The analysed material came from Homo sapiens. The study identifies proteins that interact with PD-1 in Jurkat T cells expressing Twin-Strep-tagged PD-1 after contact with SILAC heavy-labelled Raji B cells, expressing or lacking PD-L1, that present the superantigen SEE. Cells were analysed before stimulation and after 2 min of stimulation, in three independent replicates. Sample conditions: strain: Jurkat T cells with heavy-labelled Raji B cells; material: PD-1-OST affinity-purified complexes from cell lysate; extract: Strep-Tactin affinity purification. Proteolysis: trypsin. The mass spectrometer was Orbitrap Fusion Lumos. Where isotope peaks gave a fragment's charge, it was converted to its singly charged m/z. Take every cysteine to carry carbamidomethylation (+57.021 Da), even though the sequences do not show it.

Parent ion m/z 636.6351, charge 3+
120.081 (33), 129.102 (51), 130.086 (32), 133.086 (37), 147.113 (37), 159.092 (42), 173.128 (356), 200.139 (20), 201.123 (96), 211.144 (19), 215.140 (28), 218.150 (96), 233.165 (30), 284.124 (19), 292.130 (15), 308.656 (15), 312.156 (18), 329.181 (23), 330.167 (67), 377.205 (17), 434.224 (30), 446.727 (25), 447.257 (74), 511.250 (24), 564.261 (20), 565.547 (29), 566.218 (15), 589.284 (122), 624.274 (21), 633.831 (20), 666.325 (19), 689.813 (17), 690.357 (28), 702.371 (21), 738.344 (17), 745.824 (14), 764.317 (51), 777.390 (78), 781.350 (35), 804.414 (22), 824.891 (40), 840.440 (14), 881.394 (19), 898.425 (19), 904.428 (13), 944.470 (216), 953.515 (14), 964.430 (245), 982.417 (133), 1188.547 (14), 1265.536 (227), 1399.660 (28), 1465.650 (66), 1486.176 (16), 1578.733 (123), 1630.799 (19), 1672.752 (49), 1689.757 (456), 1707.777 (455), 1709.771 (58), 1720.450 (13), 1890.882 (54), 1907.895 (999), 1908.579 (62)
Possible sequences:
1. TVELSIPADPANLDSEAK plus a calcium ion in place of two protons (+37.947 Da), site not determined [90%]
Peak annotations:
120.081 33 none
129.102 51 y1-H2O
130.086 32 y1-NH3
133.086 37 none
147.113 37 y1
159.092 42 none
173.128 356 a2
200.139 20 y2-H2O
201.123 96 b2
211.144 19 internal IP
215.140 28 none
218.150 96 y2
233.165 30 none
284.124 19 none
292.130 15 none
308.656 15 none
312.156 18 b3-H2O
329.181 23 y3-H2O
330.167 67 b3
377.205 17 none
434.224 30 y4
446.727 25 none
447.257 74 none
511.250 24 internal PANLD
564.261 20 none
565.547 29 none
566.218 15 none
589.284 122 none
624.274 21 none
633.831 20 none
666.325 19 none
689.813 17 y13^2+
690.357 28 none
702.371 21 none
738.344 17 none
745.824 14 none
764.317 51 none
777.390 78 none
781.350 35 y15-NH3^2+
804.414 22 none
824.891 40 none
840.440 14 none
881.394 19 none
898.425 19 none
904.428 13 none
944.470 216 y9
953.515 14 none
964.430 245 b9
982.417 133 none
1188.547 14 none
1265.536 227 y12
1399.660 28 none
1465.650 66 y14
1486.176 16 none
1578.733 123 y15
1630.799 19 none
1672.752 49 b16-H2O
1689.757 456 y16-H2O
1707.777 455 y16
1709.771 58 none
1720.450 13 none
1890.882 54 none
1907.895 999 precursor
1908.579 62 none